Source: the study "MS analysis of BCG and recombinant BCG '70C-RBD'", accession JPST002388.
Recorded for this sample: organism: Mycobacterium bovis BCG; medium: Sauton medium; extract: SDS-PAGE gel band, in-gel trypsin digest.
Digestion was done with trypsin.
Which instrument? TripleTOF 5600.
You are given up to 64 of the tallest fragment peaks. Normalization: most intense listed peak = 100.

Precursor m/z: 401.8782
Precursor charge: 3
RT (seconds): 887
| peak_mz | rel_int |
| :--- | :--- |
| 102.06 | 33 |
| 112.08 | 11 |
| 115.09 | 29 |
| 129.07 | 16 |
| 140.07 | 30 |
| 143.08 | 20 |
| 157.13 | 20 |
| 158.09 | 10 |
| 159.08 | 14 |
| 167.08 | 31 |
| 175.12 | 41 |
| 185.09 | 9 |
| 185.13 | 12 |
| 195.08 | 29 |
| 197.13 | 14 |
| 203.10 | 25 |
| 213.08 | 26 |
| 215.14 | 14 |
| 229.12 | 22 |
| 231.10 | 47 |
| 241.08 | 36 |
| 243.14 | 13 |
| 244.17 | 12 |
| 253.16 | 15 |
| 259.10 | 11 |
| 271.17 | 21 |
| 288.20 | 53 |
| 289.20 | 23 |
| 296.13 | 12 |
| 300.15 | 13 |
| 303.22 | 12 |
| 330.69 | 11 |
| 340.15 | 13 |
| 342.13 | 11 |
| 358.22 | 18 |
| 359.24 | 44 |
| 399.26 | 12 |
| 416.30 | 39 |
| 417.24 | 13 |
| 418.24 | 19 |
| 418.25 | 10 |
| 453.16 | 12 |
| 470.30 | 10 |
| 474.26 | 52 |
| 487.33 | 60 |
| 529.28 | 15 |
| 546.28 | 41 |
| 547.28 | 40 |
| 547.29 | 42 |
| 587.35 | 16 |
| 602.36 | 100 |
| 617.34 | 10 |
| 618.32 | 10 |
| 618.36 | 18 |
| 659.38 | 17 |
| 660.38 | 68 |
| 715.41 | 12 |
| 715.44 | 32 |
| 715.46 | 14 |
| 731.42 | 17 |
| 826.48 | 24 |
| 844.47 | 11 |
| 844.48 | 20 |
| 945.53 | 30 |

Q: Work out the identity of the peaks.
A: y2 +RK = 303.22, y3 +L = 416.30, y4 +A = 487.33, y4++ = 244.17, y5 +D = 602.36, y6 +I = 715.44, y6++ = 358.22, y7 +E = 844.48, y8 +T = 945.53, b2 +EE = 259.10, y4-NH3 = 470.30, y7-H2O = 826.48, y9-NH3++ = 529.28, b2-H2O = 241.08, b3-H2O = 342.13, a1 = 102.06, a2 = 231.10, int IDA = 300.15

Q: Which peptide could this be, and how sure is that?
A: EETEIDALRK (prob. 0.99)

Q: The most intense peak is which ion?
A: m/z 602.36 is identified as y5, representing the last 5 residues (DALRK), charge 1+.

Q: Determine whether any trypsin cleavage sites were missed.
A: It contains 1, located after R9.

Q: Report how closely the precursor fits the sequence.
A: The calculated m/z is 401.8787, so the error is -1.3 ppm.